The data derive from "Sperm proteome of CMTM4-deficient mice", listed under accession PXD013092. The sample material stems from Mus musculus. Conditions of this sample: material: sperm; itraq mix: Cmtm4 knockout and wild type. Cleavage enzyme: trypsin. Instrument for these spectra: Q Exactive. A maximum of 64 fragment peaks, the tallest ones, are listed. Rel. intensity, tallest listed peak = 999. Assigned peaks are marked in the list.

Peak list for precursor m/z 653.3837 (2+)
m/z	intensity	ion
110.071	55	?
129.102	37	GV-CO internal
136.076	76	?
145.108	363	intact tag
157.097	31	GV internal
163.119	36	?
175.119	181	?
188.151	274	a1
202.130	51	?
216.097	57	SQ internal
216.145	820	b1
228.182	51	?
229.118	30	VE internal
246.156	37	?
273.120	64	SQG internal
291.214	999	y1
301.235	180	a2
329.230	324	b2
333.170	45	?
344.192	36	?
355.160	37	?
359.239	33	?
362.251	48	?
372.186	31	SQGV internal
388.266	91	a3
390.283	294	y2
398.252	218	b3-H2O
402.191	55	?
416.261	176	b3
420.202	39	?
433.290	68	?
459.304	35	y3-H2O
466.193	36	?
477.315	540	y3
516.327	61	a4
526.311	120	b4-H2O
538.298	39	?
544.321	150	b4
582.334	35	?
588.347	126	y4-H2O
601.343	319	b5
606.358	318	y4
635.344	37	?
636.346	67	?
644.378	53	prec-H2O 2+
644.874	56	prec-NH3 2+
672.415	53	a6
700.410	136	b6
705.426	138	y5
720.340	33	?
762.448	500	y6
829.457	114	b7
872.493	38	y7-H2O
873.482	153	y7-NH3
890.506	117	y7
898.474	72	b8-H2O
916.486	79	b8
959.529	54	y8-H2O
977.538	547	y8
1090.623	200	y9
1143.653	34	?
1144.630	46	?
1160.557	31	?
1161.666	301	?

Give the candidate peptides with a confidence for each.
(+144.10)-AISQGVESVK(+144.10)
Posterior probability: 99%

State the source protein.
Mitochondrial import inner membrane translocase subunit TIM44 (Timm44, O35857), residues 178 to 187.

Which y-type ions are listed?
y1, y2, y3, y4, y5, y6, y7, y8 and y9.